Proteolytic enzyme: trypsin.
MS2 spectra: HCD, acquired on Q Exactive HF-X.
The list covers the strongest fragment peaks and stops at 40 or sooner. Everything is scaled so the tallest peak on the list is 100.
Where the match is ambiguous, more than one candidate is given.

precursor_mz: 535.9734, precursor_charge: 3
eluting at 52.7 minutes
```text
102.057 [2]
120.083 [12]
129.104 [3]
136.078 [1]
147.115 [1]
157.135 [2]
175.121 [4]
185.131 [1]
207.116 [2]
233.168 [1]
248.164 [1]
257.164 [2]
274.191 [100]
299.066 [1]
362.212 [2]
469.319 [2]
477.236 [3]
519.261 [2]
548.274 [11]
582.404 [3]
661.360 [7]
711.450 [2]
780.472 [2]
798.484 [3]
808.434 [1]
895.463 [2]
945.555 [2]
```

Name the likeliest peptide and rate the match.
{"KVIAGLESFLADNTK": "99%"}

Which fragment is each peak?
imm. F 120.08; y5 548.27; y6 661.36; y4 477.24; b6 582.40; y1-H2O 129.10; b8 798.48; b5 469.32; b8-H2O 780.47; imm. E 102.06; b7 711.45; b9 945.56; y8 895.46; y7 808.43; y1 147.12; y2 248.16

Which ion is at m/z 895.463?
You are looking at y8 at m/z 895.463, which corresponds to the last 8 residues (SFLADNTK), charge 1+.

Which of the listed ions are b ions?
b5, b6, b7, b8 and b9.

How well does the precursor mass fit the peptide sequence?
The m/z calculates to 535.9664, so the error is +13.1 ppm.